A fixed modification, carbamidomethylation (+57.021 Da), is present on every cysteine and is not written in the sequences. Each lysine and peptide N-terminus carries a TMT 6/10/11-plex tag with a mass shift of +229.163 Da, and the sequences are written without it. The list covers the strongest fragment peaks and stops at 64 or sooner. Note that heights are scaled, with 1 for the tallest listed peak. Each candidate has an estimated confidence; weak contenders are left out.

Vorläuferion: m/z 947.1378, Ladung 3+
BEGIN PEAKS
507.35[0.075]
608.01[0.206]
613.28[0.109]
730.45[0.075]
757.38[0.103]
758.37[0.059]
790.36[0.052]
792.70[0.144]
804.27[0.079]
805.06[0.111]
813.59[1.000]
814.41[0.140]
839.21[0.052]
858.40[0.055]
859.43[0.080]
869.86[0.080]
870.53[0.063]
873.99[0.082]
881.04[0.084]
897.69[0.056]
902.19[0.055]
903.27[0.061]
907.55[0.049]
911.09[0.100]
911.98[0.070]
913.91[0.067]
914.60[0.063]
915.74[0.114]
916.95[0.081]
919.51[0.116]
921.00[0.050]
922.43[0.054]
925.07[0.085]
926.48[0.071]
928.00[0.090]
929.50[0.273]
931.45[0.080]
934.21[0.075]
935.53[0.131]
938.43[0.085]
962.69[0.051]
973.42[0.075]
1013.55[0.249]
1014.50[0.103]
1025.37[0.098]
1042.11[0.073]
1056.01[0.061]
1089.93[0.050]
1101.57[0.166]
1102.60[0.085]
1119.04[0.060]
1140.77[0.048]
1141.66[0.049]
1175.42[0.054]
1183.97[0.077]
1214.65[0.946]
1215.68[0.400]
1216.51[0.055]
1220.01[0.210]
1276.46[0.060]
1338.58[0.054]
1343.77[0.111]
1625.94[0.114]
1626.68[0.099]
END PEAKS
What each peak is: 730.45 [y6], 1013.55 [y8 +PW], 507.35 [y8++], 1141.66 [y9 +Q], 1343.77 [y11 +SD], 813.59 [y14++ +PGQ], 869.86 [y15++ +L], 934.21 [y16++ +Q], 1042.11 [y18++ +TD], 757.38 [b5], 858.40 [b6 +T], 973.42 [b7 +D], 1101.57 [b8 +Q], 1214.65 [b9 +L], 608.01 [b9++], 792.70 [b13++], 913.91 [b15++ +DQ], 962.69 [b16++ +P], 1220.01 [b20++], 925.07 [y16-H2O++], 758.37 [b5 isotope], 1014.50 [y8 isotope], 1102.60 [b8 isotope], 1215.68 [b9 isotope]
Call: GELEVTDQLPGQSDQPWEQALNR
Certainty: fairly high
Elemental formula: C119[13C]4H192N33[15N]O43
Bond coverage: 12 of 22
Observed mass: 2838.392 Da

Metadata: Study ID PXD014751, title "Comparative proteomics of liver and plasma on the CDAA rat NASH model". The material is from Rattus norvegicus. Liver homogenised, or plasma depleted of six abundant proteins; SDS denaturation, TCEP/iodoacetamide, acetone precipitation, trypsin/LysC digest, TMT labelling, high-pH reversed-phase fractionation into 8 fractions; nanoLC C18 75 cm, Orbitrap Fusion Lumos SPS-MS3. The sample: strain: Han Wistar (RjHan:WI); time: 12 weeks on diet; diet: CDAA and CSAA animals mixed in one TMT plex. Digestion was done with trypsin. Run on Orbitrap Fusion Lumos, fragmented with CID. Fragments were measured at unit resolution, so match them within 0.5 m/z.